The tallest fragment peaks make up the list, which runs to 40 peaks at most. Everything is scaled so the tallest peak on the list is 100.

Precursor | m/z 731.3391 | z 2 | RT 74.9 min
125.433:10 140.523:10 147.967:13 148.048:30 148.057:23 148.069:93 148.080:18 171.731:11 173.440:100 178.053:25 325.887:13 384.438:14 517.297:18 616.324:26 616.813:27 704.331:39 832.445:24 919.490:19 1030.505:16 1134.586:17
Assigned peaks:
y9+: 919.490
y11+ +SQ: 1134.586
y12++ +P: 616.324
Proposed peptide: DDPSQSTN(+0.98)VLGEAK (80%)

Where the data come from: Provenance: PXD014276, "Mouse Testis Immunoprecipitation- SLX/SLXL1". The material is from Mus musculus. Immunoprecipitation of SLX/SLXL1 from mouse testis lysate followed by mass spectrometry. Testes from wild type, Slx knockout, Slxl1 knockout and double knockout males were compared to identify interacting proteins. Sample conditions: material: testis lysate; treatment: SLX/SLXL1 antibody immunoprecipitation. The peptides result from digestion with trypsin. The method of fragmentation was HCD.